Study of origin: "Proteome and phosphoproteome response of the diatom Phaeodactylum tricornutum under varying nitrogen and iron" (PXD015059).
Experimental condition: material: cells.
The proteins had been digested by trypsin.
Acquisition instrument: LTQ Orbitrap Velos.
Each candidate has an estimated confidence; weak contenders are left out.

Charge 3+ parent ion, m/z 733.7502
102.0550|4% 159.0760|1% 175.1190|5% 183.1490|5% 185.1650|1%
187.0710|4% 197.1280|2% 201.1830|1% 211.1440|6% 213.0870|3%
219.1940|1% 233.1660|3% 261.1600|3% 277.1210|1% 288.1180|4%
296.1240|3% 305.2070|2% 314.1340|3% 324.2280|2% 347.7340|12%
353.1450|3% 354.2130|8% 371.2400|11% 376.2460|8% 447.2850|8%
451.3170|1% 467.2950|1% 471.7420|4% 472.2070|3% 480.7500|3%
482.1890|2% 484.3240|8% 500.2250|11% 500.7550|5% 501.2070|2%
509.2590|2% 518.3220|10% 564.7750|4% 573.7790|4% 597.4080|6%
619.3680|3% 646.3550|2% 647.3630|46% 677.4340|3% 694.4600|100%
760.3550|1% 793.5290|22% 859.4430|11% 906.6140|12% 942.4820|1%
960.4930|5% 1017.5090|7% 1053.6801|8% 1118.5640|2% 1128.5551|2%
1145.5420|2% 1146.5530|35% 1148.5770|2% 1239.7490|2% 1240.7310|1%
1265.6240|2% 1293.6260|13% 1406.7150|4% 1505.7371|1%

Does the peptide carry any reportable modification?
Yes. Reportable: an iTRAQ 8-plex tag on the N-terminus.

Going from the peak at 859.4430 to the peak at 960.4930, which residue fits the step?
Delta = 101.0500; match: threonine (T) (residue mass 101.0477).

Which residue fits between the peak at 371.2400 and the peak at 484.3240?
A gap of 113.0840 fits leucine or isoleucine (L/I), residue mass 113.0841.

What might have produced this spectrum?
[iTRAQ8plex]-AAAEPDTGEFLVPLLPVR - very high

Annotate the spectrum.
| m/z | ion |
|---|---|
| 694.46 | y6 |
| 647.36 | b4 |
| 1146.55 | b9 |
| 793.53 | y7 |
| 1293.63 | b10 |
| 906.61 | y8 |
| 347.73 | y6²⁺ |
| 859.44 | b6 |
| 371.24 | y3 |
| 518.32 | b3 |
| 484.32 | y4 |
| 354.21 | y3-NH3 |
| 1053.68 | y9 |
| 376.25 | b1 |
| 447.29 | b2 |
| 1017.51 | b8 |
| 211.14 | int(PL) |
| 597.41 | y5 |
| 960.49 | b7 |
| 183.15 | int(PL-CO) |
| 175.12 | y1 |
| 187.07 | int(GE) |
| 102.06 | imm. E |
| 288.12 | int(TGE) |
| 1406.72 | b11 |
| 314.13 | int(PDT) |
| 619.37 | a4 |
| 296.12 | int(PDT-H2O) |
| 677.43 | y6-NH3 |
| 261.16 | int(FL) |
| 233.17 | int(FL-CO) |
| 213.09 | int(PD) |
| 197.13 | int(VP) |
| 1118.56 | a9 |
| 324.23 | int(PLL) |
| 1265.62 | a10 |
| 1128.56 | b9-H2O |
| 1239.75 | y11 |
| 942.48 | b7-H2O |
| 467.30 | y4-NH3 |
| 159.08 | int(TG) |

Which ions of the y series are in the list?
y1, y3, y4, y5, y6, y7, y8, y9 and y11.

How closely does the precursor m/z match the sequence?
m/z (calc) = 733.7491; error = +1.5 ppm.